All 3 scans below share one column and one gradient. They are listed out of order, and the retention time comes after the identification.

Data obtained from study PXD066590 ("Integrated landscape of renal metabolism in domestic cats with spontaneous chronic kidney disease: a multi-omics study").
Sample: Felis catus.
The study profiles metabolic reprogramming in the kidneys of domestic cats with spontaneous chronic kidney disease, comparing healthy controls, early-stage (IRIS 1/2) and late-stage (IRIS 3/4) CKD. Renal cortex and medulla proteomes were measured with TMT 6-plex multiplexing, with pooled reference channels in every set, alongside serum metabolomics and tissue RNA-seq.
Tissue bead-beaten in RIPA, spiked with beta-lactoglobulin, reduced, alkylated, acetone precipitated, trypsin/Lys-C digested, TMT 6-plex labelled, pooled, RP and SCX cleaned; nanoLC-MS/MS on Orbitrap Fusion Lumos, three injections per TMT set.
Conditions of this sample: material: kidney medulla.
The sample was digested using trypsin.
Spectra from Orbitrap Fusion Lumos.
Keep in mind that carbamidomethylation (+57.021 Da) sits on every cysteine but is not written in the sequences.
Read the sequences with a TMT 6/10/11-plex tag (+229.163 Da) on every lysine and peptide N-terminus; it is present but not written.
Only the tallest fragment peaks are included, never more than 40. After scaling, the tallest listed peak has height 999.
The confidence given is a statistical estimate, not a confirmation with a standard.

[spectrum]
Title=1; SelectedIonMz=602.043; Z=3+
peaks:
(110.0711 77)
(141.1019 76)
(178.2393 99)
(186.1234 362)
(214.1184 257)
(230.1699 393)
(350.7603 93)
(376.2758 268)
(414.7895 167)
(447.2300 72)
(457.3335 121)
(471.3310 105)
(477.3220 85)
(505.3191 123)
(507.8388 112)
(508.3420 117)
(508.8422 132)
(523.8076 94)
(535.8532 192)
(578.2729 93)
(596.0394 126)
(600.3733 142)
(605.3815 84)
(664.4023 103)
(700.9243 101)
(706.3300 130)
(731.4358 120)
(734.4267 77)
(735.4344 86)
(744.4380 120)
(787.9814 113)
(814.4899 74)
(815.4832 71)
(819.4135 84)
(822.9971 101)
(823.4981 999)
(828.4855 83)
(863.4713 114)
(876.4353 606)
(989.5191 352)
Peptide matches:
- LKQIEEQTK	99%
Peak labels:
376.2758 → y(1)
477.3220 → y(2)
605.3815 → y(3)
734.4267 → y(4)
863.4713 → y(5)
731.4358 → y(8)++
350.7603 → b(2)++
414.7895 → b(3)++
471.3310 → b(4)++
535.8532 → b(5)++
600.3733 → b(6)++
664.4023 → b(7)++
596.0394 → precursor-H2O+++
230.1699 → cleaved tag
tR = 37.9 min

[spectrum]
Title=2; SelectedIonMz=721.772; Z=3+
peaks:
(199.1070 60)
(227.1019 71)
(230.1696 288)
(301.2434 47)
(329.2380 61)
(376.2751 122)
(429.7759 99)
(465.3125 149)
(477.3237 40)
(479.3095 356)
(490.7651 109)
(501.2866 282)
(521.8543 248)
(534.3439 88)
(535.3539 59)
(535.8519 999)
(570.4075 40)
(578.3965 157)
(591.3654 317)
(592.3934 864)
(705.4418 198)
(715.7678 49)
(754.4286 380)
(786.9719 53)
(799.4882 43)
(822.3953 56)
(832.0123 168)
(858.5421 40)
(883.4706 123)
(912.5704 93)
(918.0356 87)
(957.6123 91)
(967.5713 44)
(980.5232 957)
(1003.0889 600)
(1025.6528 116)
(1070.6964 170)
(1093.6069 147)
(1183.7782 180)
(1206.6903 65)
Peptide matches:
- VGDKVLLPEYGGTK	99%
Peak labels:
376.2751 → y(1)
477.3237 → y(2)
534.3439 → y(3)
591.3654 → y(4)
754.4286 → y(5)
883.4706 → y(6)
980.5232 → y(7)
490.7651 → y(7)++
1093.6069 → y(8)
1206.6903 → y(9)
832.0123 → y(11)++
918.0356 → y(13)++
329.2380 → b(1)
501.2866 → b(3)
858.5421 → b(4)
429.7759 → b(4)++
957.6123 → b(5)
479.3095 → b(5)++
1070.6964 → b(6)
535.8519 → b(6)++
1183.7782 → b(7)
592.3934 → b(7)++
705.4418 → b(9)++
786.9719 → b(10)++
301.2434 → a(1)
715.7678 → precursor-H2O+++
199.1070 → internal PE-CO
227.1019 → internal PE
230.1696 → cleaved tag
tR = 94.4 min

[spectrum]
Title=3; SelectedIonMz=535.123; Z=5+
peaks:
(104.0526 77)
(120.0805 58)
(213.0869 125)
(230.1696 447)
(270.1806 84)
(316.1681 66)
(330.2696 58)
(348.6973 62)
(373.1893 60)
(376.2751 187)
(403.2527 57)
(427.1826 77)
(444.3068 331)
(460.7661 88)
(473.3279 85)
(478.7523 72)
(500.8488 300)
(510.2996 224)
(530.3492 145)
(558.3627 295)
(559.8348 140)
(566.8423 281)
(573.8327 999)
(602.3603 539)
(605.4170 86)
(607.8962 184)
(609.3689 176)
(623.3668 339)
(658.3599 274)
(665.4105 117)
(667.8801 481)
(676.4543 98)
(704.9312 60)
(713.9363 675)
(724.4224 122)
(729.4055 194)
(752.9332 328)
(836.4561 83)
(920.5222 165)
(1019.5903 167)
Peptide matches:
- IEGEMKVPDVDIKGPK	99%
Peak labels:
376.2751 → y(1)
473.3279 → y(2)
530.3492 → y(3)
444.3068 → y(4)++
500.8488 → y(5)++
558.3627 → y(6)++
607.8962 → y(7)++
665.4105 → y(8)++
713.9363 → y(9)++
658.3599 → b(4)
573.8327 → b(6)++
623.3668 → b(7)++
729.4055 → b(9)++
836.4561 → b(11)++
704.9312 → y(9)-H2O++
213.0869 → internal PD
427.1826 → internal PDVD
104.0526 → immonium M
230.1696 → cleaved tag
tR = 102.0 min